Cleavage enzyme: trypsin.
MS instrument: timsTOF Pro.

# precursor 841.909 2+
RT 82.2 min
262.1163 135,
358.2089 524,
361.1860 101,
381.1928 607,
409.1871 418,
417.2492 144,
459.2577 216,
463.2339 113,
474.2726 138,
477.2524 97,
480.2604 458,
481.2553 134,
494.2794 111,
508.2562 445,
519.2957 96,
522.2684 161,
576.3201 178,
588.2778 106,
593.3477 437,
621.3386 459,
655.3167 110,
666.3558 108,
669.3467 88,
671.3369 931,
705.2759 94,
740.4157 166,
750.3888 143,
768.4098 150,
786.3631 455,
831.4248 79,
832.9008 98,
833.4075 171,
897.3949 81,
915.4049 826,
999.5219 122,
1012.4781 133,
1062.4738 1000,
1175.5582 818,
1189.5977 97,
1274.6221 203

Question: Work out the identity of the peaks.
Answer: y3 +PNK 358.2089, y4 +T 459.2577, y6 +PD 671.3369, y7 +D 786.3631, y8 +E 915.4049, y9 +F 1062.4738, y10 +L 1175.5582, y10²⁺ 588.2778, y11 +V 1274.6221, b3 +GFG 262.1163, b4 +F 409.1871, b5 +V 508.2562, b6 +L 621.3386, b7 +F 768.4098, b9 +ED 1012.4781, y8-H2O 897.3949, a4 381.1928, a5 480.2604, a6 593.3477, a7 740.4157, precursor-H2O²⁺ 832.9008, int. GFVL 417.2492, precursor-H2O²⁺ isotope 833.4075

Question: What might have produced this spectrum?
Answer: GFGFVLFEDPDTPNK
Confidence: firm